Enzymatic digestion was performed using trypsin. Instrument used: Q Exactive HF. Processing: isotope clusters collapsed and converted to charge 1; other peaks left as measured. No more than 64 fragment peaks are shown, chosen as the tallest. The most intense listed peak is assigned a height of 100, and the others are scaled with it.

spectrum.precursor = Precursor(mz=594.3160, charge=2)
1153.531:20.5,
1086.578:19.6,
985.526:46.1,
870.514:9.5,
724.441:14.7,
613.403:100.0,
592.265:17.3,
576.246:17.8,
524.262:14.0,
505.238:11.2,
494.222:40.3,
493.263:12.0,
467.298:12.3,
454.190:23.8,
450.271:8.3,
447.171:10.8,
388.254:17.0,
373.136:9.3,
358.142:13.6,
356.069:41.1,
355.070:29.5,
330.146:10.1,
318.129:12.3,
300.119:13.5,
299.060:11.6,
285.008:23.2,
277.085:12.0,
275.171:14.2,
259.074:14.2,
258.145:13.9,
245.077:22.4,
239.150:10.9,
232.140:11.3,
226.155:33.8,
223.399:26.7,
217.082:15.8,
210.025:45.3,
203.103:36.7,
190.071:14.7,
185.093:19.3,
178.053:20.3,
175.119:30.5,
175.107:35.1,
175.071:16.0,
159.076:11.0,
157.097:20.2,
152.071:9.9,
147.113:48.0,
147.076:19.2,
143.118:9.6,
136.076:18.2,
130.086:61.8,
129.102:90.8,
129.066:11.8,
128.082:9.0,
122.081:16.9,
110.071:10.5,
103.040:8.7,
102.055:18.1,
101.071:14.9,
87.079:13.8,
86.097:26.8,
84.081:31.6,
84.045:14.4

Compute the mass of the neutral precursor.
Using (m/z − 1.00728) × 2, the mass is 1186.617 Da.

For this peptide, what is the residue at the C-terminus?
Lysine [K].

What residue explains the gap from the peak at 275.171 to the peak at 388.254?
The spacing of 113.083 matches leucine or isoleucine (L/I), whose residue mass is 113.084.

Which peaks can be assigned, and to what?
147.113 (y1), 275.171 (y2), 388.254 (y3), 613.403 (y5), 985.526 (y8), 493.263 (y8^2), 1086.578 (y9), 203.103 (b2), 318.129 (b3), 447.171 (b4), 129.102 (y1-18), 130.086 (y1-17), 258.145 (y2-17), 724.441 (y6-17), 185.093 (b2-18), 300.119 (b3-18), 175.107 (a2), 373.136 (DEQ internal), 467.298 (QPKI internal), 84.045 (immonium E-18), 84.081 (immonium K-17), 86.097 (immonium L/I), 101.071 (immonium Q), 102.055 (immonium E)

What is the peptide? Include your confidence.
TTDEQPKIQK
Confidence in the match: secure

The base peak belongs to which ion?
The peak at m/z 613.403 is y5: the last 5 residues (PKIQK), charge 1+.

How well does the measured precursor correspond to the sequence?
-1.6 ppm, based on a calculated m/z of 594.3170.

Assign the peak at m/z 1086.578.
The identity of the m/z 1086.578 peak is y9: the last 9 residues (TDEQPKIQK), charge 1+.